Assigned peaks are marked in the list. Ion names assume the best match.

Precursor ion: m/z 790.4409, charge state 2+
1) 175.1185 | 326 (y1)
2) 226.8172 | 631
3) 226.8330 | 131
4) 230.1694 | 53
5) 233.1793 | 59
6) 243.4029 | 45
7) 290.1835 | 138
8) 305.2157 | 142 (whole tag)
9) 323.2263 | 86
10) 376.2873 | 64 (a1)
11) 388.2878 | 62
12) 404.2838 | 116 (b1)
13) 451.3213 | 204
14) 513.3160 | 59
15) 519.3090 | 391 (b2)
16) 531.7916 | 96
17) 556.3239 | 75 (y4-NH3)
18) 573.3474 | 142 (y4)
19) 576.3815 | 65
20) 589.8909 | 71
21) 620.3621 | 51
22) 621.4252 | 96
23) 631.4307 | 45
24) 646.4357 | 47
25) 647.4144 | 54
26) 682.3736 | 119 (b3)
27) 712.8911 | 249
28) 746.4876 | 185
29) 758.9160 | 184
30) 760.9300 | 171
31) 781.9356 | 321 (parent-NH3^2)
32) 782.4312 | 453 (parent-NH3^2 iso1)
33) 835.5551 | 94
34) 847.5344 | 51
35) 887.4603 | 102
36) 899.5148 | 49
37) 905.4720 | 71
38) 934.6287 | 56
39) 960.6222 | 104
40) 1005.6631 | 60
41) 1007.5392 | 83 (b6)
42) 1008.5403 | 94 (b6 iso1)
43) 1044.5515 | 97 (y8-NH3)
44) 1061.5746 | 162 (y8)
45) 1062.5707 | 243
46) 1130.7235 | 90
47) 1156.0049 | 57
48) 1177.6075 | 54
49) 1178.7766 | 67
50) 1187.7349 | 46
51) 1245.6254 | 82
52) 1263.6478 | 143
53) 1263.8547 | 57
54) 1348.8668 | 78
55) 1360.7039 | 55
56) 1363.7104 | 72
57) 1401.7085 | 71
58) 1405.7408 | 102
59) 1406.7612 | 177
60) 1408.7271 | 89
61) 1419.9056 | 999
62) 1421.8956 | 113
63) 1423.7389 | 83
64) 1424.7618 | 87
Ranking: {"[TMTpro]-VDYPLDELRR": "95%"}
Elemental formula: C64[13C]7H115N17[15N]2O21
Mass error: -1.1 ppm
Share of listed intensity explained: 30%

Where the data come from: Protein digestion was performed with trypsin. These spectra were measured on Orbitrap Fusion Lumos.